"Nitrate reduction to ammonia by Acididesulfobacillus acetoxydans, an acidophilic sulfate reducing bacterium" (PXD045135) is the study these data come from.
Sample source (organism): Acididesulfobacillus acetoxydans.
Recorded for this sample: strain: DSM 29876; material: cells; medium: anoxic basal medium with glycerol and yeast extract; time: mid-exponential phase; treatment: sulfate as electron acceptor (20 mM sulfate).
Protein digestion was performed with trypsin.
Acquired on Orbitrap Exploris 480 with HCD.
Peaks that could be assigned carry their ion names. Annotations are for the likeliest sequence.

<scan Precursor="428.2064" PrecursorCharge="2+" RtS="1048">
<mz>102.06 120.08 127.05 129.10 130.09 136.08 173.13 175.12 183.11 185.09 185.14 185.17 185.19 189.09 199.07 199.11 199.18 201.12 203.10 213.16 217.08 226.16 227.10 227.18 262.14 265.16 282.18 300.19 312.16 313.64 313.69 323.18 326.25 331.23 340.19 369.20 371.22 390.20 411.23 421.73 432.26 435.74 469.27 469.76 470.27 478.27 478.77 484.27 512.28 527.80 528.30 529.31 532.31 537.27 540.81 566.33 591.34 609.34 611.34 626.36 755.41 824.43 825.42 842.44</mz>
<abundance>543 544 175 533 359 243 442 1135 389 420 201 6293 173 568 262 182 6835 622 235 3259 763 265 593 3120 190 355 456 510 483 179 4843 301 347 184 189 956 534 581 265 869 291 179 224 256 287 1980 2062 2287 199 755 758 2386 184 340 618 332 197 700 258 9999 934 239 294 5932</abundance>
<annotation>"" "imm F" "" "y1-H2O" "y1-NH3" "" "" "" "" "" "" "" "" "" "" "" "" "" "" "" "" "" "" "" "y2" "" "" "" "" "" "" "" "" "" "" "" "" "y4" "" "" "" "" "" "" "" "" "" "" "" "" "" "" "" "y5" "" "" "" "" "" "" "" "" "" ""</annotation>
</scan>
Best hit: GNFFGADK
P(correct): 90%
PTMs: none | Calculated mass: 854.3923 Da | Precursor mass error: +7.0 ppm | Intensity explained: 4% | Cleavages seen: 3 of 7 | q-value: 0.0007 | Source protein: Aldehyde ferredoxin oxidoreductase (DEACI_1412, A0A8S0WN67) | Protein positions: 264-271 | Organism: Acididesulfobacillus acetoxydans | Stretches of unproven order: G1-F3, G5-A6, D7-K8
Looks chimeric with: LLVLSEPPKER (3+), giving b2 227.18, b3 326.25, y3 432.26, y4 529.31, y5 626.36, y6 755.41, y7 842.44